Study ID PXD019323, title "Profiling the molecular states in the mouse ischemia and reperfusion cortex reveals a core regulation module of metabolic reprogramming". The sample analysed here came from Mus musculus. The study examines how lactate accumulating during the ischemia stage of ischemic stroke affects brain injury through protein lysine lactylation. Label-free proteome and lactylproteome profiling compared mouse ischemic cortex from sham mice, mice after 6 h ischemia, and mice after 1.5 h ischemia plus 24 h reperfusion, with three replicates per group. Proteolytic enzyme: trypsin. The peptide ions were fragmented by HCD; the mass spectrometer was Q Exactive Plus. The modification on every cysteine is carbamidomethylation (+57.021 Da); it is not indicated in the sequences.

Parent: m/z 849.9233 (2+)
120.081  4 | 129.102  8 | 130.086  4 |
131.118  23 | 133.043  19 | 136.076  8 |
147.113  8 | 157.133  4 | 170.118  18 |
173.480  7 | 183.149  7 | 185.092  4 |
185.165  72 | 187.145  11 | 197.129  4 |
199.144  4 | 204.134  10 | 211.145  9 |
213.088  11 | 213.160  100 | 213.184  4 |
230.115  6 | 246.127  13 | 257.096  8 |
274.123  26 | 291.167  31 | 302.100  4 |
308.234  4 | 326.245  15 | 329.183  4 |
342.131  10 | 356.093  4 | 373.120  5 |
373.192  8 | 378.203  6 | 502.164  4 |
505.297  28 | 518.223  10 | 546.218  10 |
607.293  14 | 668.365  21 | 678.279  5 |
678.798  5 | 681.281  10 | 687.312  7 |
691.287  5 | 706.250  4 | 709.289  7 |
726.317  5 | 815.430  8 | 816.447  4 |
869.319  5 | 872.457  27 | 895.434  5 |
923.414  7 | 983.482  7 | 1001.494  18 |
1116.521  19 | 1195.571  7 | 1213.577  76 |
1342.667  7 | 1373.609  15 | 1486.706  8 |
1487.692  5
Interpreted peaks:
147.113	y1
204.134	y2
291.167	y3
505.297	y4
668.365	y5
815.430	y6
872.457	y7
1001.494	y8
1116.521	y9
1213.577	y10
607.293	y10²⁺
1373.609	y11
687.312	y11²⁺
1486.706	y12
213.160	b2
326.245	b3
129.102	y1-H2O
130.086	y1-NH3
983.482	y8-H2O
1195.571	y10-H2O
678.798	y11-NH3²⁺
308.234	b3-H2O
185.165	a2
185.092	internal-PD-CO
213.088	internal-PD
246.127	internal-IC-CO
274.123	internal-IC
302.100	internal-DEG
342.131	internal-PDE
373.120	internal-CPD
373.192	internal-VIC
378.203	internal-YK[hydroxyisobutyryl]
502.164	internal-CPDE
546.218	internal-PDEGF
709.289	internal-PDEGFY
120.081	imm F
133.043	imm C(cam)
136.076	imm Y
What it could be:
1) LVICPDEGFYK[hydroxyisobutyryl]SGK - 90%
PTMs: hydroxyisobutyrylation on K11; Calculated monoisotopic mass: 1697.8335 Da; Mass error: -0.8 ppm; Intensity explained: 78%; Source protein: NEDD8-conjugating enzyme Ubc12 (Ube2m, P61082); Location: 62-75; Residues the ladder does not order: L1-V2